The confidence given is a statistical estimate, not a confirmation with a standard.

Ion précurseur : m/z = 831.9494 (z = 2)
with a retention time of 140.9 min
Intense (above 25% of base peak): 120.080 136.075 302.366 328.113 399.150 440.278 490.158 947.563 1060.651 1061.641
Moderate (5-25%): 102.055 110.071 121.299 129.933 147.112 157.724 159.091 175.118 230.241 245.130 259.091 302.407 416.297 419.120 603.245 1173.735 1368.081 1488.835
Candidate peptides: {"[Formyl]-TEC[Carbamidomethyl]ALLGFVLDLKR": "moderate", "T[Formyl]EC[Carbamidomethyl]ALLGFVLDLKR": "very low"}
The fragments leave the site open.
From protein: Calcium-transporting ATPase (Atp2b3, Q0VF55)
Marked peaks, taking the likeliest candidate: 175.118 y1+; 416.297 y3+; 947.563 y8+; 1060.651 y9+; 1173.735 y10+; 259.091 b2+; 419.120 b3+; 490.158 b4+; 603.245 b5+; 102.055 a1+; 120.080 F immonium; 1061.641 y9+ M+1

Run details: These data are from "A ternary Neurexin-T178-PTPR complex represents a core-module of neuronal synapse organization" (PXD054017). The study's record names Mus musculus and Rattus norvegicus. Multi-epitope affinity purifications with many antibodies against synaptic proteins, using solubilized mouse brain membranes, were analysed by label-free MS to map trans-synaptic protein networks; IgG and target-knockout APs serve as negative controls. Knockdown of the tetraspanin T178B in cultured neurons tested its role in the Neurexin-T178-PTPR core module. The sample: material: brain membrane fraction; treatment: none (input membranes); method: Q Exactive HF-X, HCD top25. The digestion used trypsin. Note that fragmentation was by HCD.